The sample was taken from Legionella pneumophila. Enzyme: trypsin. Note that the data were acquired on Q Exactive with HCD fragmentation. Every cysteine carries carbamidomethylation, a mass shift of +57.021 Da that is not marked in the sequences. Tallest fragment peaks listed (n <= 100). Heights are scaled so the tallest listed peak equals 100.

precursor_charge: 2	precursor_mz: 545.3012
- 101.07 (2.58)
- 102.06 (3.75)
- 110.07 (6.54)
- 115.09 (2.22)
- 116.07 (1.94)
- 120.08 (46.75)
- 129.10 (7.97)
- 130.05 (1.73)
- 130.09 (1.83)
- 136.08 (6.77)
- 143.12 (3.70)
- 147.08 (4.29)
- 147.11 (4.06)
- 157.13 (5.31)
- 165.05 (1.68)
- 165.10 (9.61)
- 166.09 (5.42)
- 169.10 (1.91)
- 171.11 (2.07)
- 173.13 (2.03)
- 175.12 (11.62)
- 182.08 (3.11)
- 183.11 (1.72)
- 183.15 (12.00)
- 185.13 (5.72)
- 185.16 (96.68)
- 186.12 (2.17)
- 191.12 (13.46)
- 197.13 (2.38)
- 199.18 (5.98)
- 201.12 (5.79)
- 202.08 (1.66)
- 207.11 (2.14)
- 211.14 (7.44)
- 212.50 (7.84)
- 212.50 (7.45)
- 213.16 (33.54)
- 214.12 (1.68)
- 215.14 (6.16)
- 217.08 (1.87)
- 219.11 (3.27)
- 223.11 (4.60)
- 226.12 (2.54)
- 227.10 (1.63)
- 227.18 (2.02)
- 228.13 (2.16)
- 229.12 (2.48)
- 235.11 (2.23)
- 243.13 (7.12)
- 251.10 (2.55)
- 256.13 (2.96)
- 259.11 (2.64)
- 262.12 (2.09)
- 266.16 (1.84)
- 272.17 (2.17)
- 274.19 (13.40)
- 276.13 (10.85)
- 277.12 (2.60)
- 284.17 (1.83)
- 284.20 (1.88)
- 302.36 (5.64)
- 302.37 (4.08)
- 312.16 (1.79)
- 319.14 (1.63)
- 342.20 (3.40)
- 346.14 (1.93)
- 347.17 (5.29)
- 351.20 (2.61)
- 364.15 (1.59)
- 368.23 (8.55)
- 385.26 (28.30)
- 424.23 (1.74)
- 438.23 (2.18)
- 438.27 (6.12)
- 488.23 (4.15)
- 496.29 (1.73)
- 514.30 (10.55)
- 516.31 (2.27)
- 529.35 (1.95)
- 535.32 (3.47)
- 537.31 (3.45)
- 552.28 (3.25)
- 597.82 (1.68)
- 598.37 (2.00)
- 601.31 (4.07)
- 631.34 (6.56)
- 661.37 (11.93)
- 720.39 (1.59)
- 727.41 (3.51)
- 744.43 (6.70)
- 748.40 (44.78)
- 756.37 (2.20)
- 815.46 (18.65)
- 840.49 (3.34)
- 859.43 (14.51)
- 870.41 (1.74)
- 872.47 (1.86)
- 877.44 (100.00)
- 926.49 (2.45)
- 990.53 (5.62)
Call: VIESFEPLR, 0.99
Precursor error: +1.1 ppm; Backbone bonds with an ion: 7 of 8; Observed mass: 1088.588 Da
Assigned peaks:
* 102.06 = Imm-E
* 120.08 = Imm-F
* 175.12 = y(1)+
* 183.15 = PL-CO internal
* 185.16 = a(2)+
* 207.11 = SF-CO internal
* 211.14 = PL internal
* 213.16 = b(2)+
* 215.14 = IE-CO internal
* 217.08 = ES internal
* 227.10 = EP internal
* 235.11 = SF internal
* 243.13 = IE internal
* 259.11 = FE-H2O internal
* 277.12 = FE internal
* 342.20 = b(3)+
* 346.14 = ESF-H2O internal
* 364.15 = ESF internal
* 368.23 = y(3)-NH3+
* 385.26 = y(3)+
* 496.29 = y(4)-H2O+
* 514.30 = y(4)+
* 661.37 = y(5)+
* 748.40 = y(6)+
* 859.43 = y(7)-H2O+
* 877.44 = y(7)+
* 990.53 = y(8)+
Probable second peptide in the scan: FQAIIEDVR, charge 2, m/z 545.80; its peaks: y(2)+ 274.19, b(2)+ 276.13, b(3)+ 347.17, y(5)+ 631.34, y(6)+ 744.43, y(7)+ 815.46